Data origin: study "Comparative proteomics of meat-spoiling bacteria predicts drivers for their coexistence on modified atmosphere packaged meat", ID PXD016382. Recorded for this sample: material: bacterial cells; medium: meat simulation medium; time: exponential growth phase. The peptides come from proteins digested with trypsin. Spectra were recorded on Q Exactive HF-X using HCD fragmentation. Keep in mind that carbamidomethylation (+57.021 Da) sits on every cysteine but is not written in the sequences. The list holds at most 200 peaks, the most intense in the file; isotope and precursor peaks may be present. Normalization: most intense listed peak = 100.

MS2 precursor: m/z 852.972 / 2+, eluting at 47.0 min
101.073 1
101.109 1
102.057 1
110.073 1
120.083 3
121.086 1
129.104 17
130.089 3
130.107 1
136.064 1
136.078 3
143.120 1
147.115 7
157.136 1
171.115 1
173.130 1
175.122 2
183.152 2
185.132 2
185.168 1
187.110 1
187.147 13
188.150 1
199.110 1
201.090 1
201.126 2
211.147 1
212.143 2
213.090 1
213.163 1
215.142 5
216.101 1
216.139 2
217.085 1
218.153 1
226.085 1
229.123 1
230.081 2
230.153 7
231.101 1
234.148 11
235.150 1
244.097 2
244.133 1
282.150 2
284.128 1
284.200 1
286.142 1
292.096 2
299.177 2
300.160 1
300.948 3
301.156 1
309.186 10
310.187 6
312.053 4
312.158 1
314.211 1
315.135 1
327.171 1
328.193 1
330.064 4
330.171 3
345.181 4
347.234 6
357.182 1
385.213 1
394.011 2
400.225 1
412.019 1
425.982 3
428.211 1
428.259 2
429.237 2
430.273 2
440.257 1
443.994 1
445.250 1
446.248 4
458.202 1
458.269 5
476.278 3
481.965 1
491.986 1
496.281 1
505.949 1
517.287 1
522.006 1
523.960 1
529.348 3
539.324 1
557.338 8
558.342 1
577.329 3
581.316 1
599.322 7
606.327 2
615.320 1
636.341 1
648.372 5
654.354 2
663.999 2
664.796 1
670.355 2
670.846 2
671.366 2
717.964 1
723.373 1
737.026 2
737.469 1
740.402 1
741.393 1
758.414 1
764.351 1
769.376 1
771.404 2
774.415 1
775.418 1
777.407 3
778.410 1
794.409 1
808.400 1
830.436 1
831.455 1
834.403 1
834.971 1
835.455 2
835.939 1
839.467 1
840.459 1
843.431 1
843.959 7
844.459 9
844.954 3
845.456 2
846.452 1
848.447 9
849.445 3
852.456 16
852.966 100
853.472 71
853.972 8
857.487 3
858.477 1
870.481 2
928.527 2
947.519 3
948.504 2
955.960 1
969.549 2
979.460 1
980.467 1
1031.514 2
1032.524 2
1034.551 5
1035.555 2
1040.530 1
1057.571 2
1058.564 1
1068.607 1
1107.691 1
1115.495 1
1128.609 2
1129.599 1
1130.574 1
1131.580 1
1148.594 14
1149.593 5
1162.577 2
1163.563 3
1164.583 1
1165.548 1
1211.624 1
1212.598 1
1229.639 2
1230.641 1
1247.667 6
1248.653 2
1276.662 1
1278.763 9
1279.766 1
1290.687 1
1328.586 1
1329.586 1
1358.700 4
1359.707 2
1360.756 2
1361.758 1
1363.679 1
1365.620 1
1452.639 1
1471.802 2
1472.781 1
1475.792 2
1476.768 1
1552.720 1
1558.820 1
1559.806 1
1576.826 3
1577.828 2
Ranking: {"KTDLVNSVAEATELSK": "confident"}
PTMs: none
Molecular formula: C72H125N19O28
Calculated mass: 1703.8941 Da
Share of listed intensity explained: 67%
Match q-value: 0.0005
Taxon: Brochothrix thermosphacta
Specificity: one end was not made by the enzyme
Residues whose order the peaks leave open: none
Peak annotations:
m/z 852.966: prec^2+
m/z 853.472: prec^2+ iso1
m/z 129.104: y1-18
m/z 1148.594: y11
m/z 234.148: y2
m/z 844.459: prec-17^2+
m/z 848.447: y8
m/z 557.338: b5
m/z 853.972: prec^2+ iso2
m/z 843.959: prec-18^2+
m/z 147.115: y1
m/z 230.153: b2
m/z 1247.667: y12
m/z 347.234: y3
m/z 1149.593: y11 iso1
m/z 1034.551: y10
m/z 648.372: y6
m/z 458.269: b4
m/z 345.181: b3
m/z 1358.700: b13
m/z 947.519: y9
m/z 857.487: b8
m/z 844.954: prec-17^2+ iso1
m/z 777.407: y7
m/z 577.329: y5
m/z 130.089: y1-17
m/z 476.278: y4
m/z 1576.826: y15
m/z 849.445: y8 iso1
m/z 330.171: int. TDL
m/z 1577.828: y15 iso1
m/z 212.143: b2-18
m/z 1471.802: b14
m/z 606.327: b12-18^2+
m/z 1475.792: y14
m/z 282.150: int. VAE-18
m/z 1360.756: y13
m/z 1057.571: b10
m/z 928.527: b9
m/z 845.456: prec-17^2+ iso2
m/z 1359.707: b13 iso1
m/z 654.354: b6-17
m/z 771.404: b15-17^2+
m/z 1128.609: b11
m/z 429.237: int. TDLV
m/z 216.139: y2-18
m/z 1035.555: y10 iso1
m/z 670.846: b13-18^2+
m/z 201.126: int. LS
m/z 430.273: a4
m/z 758.414: b7
m/z 102.057: immonium E
m/z 327.171: b3-18
m/z 740.402: b7-18
m/z 1130.574: y11-18
m/z 235.150: y2 iso1
m/z 171.115: int. VA
m/z 1361.758: y13 iso1
m/z 101.109: a1
m/z 539.324: b5-18
m/z 558.342: b5 iso1
m/z 143.120: int. VA-28
m/z 840.459: b8-17
m/z 1558.820: b15
m/z 213.163: int. LV
m/z 231.101: int. TE
m/z 300.160: int. VAE
m/z 185.168: int. LV-28
m/z 1131.580: y11-18 iso1
m/z 830.436: y8-18
m/z 312.158: int. TDL-18
m/z 201.090: int. AE
m/z 328.193: int. DLV
m/z 440.257: b4-18
m/z 217.085: int. TD
m/z 778.410: y7 iso1
m/z 400.225: int. VNSV
m/z 173.130: int. LS-28
m/z 213.090: int. TE-18
m/z 741.393: b7-17
m/z 1040.530: b10-17
m/z 187.110: int. SV
m/z 301.156: int. VNS
m/z 130.107: y1-18 iso1
m/z 229.123: int. DL
m/z 839.467: b8-18